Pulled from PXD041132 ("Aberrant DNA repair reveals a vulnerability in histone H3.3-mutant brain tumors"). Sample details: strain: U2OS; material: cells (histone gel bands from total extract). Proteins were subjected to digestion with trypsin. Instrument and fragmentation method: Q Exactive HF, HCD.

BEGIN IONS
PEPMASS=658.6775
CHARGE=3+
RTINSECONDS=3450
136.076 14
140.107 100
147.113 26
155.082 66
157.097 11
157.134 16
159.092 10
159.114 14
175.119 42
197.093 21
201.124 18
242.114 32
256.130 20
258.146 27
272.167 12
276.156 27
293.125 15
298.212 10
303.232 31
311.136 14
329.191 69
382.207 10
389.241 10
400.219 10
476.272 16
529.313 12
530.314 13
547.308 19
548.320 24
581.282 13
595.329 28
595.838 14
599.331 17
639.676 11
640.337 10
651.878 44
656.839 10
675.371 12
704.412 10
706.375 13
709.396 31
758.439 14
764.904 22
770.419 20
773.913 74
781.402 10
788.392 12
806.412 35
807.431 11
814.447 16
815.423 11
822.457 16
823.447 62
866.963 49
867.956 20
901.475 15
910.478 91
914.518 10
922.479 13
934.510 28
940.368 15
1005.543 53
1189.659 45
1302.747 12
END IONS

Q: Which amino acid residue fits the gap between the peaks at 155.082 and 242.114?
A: The residue mass of serine (S) is 87.032, which matches the gap of 87.032.

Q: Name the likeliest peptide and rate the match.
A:
1) GPSSVEDIK(prop)AKMQASIEK (highly likely)

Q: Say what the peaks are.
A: 147.11 -> y1+, 276.16 -> y2+, 389.24 -> y3+, 476.27 -> y4+, 547.31 -> y5+, 675.37 -> y6+, 806.41 -> y7+, 934.51 -> y8+, 1005.54 -> y9+, 1189.66 -> y10+, 1302.75 -> y11+, 651.88 -> y11++, 709.40 -> y12++, 773.91 -> y13++, 823.45 -> y14++, 866.96 -> y15++, 910.48 -> y16++, 639.68 -> y17+++, 155.08 -> b2+, 242.11 -> b3+, 258.15 -> y2-H2O+, 788.39 -> y7-H2O+, 764.90 -> y13-H2O++, 814.45 -> y14-H2O++, 901.48 -> y16-H2O++, 311.14 -> b4-H2O+, 201.12 -> internal-SI, 298.21 -> internal-IK(prop), 400.22 -> internal-QASI